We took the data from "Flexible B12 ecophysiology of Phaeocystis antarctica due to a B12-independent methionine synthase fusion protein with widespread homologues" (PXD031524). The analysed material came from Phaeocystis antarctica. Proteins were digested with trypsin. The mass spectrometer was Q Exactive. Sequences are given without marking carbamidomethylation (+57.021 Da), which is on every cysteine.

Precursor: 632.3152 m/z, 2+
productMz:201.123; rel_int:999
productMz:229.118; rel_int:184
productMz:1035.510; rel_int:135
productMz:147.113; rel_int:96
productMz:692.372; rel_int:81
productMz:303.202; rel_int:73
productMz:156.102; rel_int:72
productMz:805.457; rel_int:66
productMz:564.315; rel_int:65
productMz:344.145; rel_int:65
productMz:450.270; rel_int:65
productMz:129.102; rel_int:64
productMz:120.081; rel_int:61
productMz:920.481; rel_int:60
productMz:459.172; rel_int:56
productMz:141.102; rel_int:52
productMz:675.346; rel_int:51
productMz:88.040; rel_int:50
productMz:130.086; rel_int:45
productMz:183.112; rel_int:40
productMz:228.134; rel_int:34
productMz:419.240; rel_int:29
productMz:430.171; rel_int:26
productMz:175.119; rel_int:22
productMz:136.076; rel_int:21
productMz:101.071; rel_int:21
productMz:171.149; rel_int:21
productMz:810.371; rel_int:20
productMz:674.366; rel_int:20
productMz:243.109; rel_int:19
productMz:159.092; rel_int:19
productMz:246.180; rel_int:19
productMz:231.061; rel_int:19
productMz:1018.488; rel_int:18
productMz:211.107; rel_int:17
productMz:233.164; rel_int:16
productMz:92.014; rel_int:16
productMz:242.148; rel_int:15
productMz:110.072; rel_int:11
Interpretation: DIDDIQNFGVK (firm, 99%)
PTMs: none
Elemental formula: C55H86N14O20
Precursor mass error: +1.2 ppm
Backbone bonds with an ion: 9 of 10
Measured neutral mass: 1262.616 Da
Order not shown by the fragments: D1-I2
Fragment ions: 88.040 is a(1)+; 101.071 is immonium Q; 120.081 is immonium F; 129.102 is y(1)-H2O+; 130.086 is y(1)-NH3+; 147.113 is y(1)+; 201.123 is a(2)+; 211.107 is b(2)-H2O+; 229.118 is b(2)+; 231.061 is int. DD; 242.148 is int. IQ; 243.109 is int. QN; 246.180 is y(2)+; 303.202 is y(3)+; 344.145 is b(3)+; 450.270 is y(4)+; 459.172 is b(4)+; 564.315 is y(5)+; 675.346 is y(6)-NH3+; 692.372 is y(6)+; 805.457 is y(7)+; 920.481 is y(8)+; 1018.488 is y(9)-NH3+; 1035.510 is y(9)+